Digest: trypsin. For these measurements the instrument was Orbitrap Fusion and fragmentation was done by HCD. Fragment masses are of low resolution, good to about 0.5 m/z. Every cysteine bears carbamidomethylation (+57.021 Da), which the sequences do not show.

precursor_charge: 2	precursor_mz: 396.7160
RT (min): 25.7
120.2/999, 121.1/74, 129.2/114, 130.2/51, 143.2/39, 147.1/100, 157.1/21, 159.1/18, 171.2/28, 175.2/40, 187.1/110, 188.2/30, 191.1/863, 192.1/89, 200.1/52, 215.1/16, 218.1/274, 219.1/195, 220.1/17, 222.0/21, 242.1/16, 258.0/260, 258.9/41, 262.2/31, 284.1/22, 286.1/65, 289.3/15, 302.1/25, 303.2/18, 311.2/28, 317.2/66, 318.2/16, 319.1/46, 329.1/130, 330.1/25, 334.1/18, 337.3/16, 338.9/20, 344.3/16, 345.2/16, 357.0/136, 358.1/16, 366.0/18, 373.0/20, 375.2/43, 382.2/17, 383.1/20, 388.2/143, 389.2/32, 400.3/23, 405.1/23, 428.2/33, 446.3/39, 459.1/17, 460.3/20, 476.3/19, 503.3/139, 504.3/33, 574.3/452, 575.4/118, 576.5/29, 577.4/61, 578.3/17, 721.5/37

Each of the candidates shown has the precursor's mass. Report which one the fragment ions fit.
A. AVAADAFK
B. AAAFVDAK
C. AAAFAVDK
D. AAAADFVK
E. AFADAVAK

The answer is E.

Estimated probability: 0.99
Peaks accounted for:
- F immonium, 120.2
- y1, 147.1
- a2, 191.1
- y2-H2O, 200.1
- y2, 218.1
- b2, 219.1
- a3, 262.2
- y3, 317.2
- b4, 405.1
- y5, 503.3
- y5 13C, 504.3
- y6, 574.3
- y6 13C, 575.4
- y7, 721.5